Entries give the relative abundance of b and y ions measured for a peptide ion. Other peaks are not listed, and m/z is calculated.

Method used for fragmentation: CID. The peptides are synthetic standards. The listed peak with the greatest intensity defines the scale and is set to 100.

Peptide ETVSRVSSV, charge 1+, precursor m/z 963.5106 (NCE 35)
| 417.198 | 1 | b4;
| 547.320 | 4 | y5;
| 573.299 | 28 | b5;
| 634.352 | 7 | y6;
| 672.367 | 7 | b6;
| 733.420 | 5 | y7;
| 759.400 | 8 | b7;
| 834.468 | 100 | y8;
| 846.432 | 60 | b8

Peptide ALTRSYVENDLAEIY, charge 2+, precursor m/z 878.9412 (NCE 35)
| 295.165 | 5 | y2;
| 424.208 | 2 | y3;
| 442.277 | 2 | b4;
| 495.245 | 2 | y4;
| 575.280 | 2 | b10^2;
| 608.329 | 2 | y5;
| 631.822 | 5 | b11^2;
| 667.341 | 12 | b12^2;
| 692.373 | 4 | b6;
| 723.356 | 33 | y6;
| 731.862 | 100 | b13^2;
| 736.357 | 1 | y12^2;
| 786.881 | 2 | y13^2;
| 788.404 | 68 | b14^2;
| 791.441 | 16 | b7;
| 837.399 | 2 | y7;
| 920.484 | 7 | b8;
| 966.441 | 5 | y8;
| 1034.526 | 5 | b9;
| 1065.510 | 2 | y9;
| 1149.553 | 5 | b10;
| 1262.638 | 14 | b11;
| 1315.605 | 1 | y11;
| 1333.675 | 14 | b12;
| 1462.717 | 19 | b13

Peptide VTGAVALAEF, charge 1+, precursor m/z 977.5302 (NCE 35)
| 329.182 | 1 | b4;
| 428.250 | 1 | b5;
| 499.287 | 6 | b6;
| 550.287 | 7 | y5;
| 612.372 | 31 | b7;
| 649.356 | 3 | y6;
| 683.409 | 44 | b8;
| 777.414 | 4 | y8;
| 812.451 | 100 | b9;
| 878.462 | 3 | y9

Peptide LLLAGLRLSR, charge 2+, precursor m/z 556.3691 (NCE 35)
| 175.119 | 31 | y1;
| 227.175 | 100 | b2;
| 262.151 | 13 | y2;
| 322.714 | 7 | y5^2;
| 340.259 | 35 | b3;
| 351.224 | 13 | y6^2;
| 375.235 | 36 | y3;
| 386.743 | 29 | y7^2;
| 411.297 | 7 | b4;
| 425.797 | 9 | b8^2;
| 443.285 | 100 | y8^2;
| 468.318 | 11 | b5;
| 469.313 | 5 | b9^2;
| 499.827 | 67 | y9^2;
| 531.336 | 11 | y4;
| 581.402 | 5 | b6;
| 644.420 | 5 | y5;
| 701.442 | 33 | y6;
| 737.503 | 38 | b7;
| 772.479 | 42 | y7;
| 850.587 | 18 | b8;
| 885.563 | 35 | y8;
| 937.619 | 78 | b9

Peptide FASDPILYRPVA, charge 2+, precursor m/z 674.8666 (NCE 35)
| 219.113 | 11 | b2;
| 286.176 | 15 | y3;
| 306.145 | 5 | b3;
| 421.172 | 34 | b4;
| 442.277 | 46 | y4;
| 464.784 | 30 | y8^2;
| 518.225 | 7 | b5;
| 522.298 | 4 | y9^2;
| 532.282 | 3 | b9^2;
| 565.814 | 8 | y10^2;
| 580.809 | 5 | b10^2;
| 601.332 | 5 | y11^2;
| 605.341 | 62 | y5;
| 630.343 | 43 | b11^2;
| 631.309 | 28 | b6;
| 718.425 | 37 | y6;
| 744.393 | 38 | b7;
| 831.509 | 11 | y7;
| 907.456 | 36 | b8;
| 928.561 | 100 | y8;
| 1043.588 | 10 | y9;
| 1063.557 | 41 | b9;
| 1130.620 | 27 | y10;
| 1201.658 | 1 | y11

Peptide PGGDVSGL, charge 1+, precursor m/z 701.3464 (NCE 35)
| 212.103 | 5 | b3;
| 276.155 | 3 | y3;
| 327.130 | 100 | b4;
| 375.224 | 3 | y4;
| 426.198 | 64 | b5;
| 490.251 | 1 | y5;
| 513.230 | 44 | b6;
| 547.272 | 5 | y6;
| 570.252 | 20 | b7;
| 604.294 | 7 | y7

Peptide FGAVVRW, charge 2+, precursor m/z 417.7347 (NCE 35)
| 205.097 | 65 | y1;
| 276.134 | 42 | b3;
| 315.690 | 7 | y5^2;
| 361.198 | 18 | y2;
| 375.203 | 39 | b4;
| 460.267 | 100 | y3;
| 474.271 | 7 | b5;
| 559.335 | 54 | y4;
| 630.372 | 75 | y5;
| 687.394 | 26 | y6

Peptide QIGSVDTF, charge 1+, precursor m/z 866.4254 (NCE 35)
| 382.161 | 6 | y3;
| 386.203 | 9 | b4;
| 481.229 | 6 | y4;
| 485.272 | 38 | b5;
| 568.261 | 3 | y5;
| 600.299 | 56 | b6;
| 625.283 | 75 | y6;
| 701.346 | 100 | b7;
| 738.367 | 3 | y7

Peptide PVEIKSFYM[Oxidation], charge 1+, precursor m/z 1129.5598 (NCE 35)
| 326.171 | 8 | b3;
| 439.255 | 19 | b4;
| 563.217 | 2 | y4;
| 567.350 | 22 | b5;
| 654.382 | 11 | b6;
| 691.312 | 18 | y5;
| 801.451 | 42 | b7;
| 804.396 | 21 | y6;
| 933.439 | 9 | y7;
| 964.514 | 100 | b8

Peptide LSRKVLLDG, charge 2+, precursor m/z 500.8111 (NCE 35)
| 191.066 | 6 | y2;
| 201.123 | 4 | b2;
| 304.150 | 6 | y3;
| 349.240 | 11 | b6^2;
| 357.224 | 4 | b3;
| 400.753 | 4 | y7^2;
| 405.782 | 71 | b7^2;
| 417.234 | 4 | y4;
| 444.269 | 7 | y8^2;
| 463.295 | 100 | b8^2;
| 485.319 | 10 | b4;
| 584.388 | 26 | b5;
| 644.398 | 3 | y6;
| 697.472 | 38 | b6;
| 800.499 | 1 | y7;
| 810.556 | 12 | b7

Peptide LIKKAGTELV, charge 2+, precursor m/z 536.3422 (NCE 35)
| 227.175 | 14 | b2;
| 231.170 | 9 | y2;
| 355.270 | 7 | b3;
| 356.739 | 3 | b7^2;
| 359.211 | 1 | y7^2;
| 421.261 | 18 | b8^2;
| 423.258 | 48 | y8^2;
| 461.261 | 3 | y4;
| 477.803 | 100 | b9^2;
| 479.800 | 25 | y9^2;
| 483.365 | 12 | b4;
| 518.282 | 27 | y5;
| 554.402 | 5 | b5;
| 589.319 | 5 | y6;
| 611.424 | 5 | b6;
| 712.472 | 9 | b7;
| 717.414 | 27 | y7;
| 841.514 | 53 | b8;
| 845.509 | 66 | y8;
| 954.598 | 26 | b9;
| 958.593 | 2 | y9